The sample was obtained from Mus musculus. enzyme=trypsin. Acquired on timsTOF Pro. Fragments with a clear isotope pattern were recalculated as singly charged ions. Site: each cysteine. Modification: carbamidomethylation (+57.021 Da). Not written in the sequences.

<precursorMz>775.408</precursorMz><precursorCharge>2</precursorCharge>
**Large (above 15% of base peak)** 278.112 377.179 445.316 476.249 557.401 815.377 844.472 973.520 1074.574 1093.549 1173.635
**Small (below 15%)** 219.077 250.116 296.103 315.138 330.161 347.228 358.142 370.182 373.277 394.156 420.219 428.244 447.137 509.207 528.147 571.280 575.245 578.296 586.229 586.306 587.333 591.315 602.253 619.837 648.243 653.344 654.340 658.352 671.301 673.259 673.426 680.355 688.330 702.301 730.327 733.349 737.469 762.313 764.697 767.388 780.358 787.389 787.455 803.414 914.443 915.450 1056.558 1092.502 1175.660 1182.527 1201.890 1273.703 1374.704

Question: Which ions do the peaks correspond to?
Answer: y3 +LLK at 373.277, y5 +IA at 557.401, y7 +N[Deamidated]D at 787.455, y8 +G at 844.472, y9 +E at 973.520, y10 +T at 1074.574, y11 +V at 1173.635, y11^2+ at 587.333, b2 +YN at 278.112, b3 +V at 377.179, b4 +V at 476.249, y10-H2O at 1056.558, b6-H2O at 688.330, a2 at 250.116

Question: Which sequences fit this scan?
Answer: YNVVTEGN[Deamidated]DIALLK, good

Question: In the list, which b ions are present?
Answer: b2, b3 and b4.

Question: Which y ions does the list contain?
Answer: y3, y5, y7, y8, y9, y10 and y11.

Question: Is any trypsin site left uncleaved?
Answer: No missed cleavages.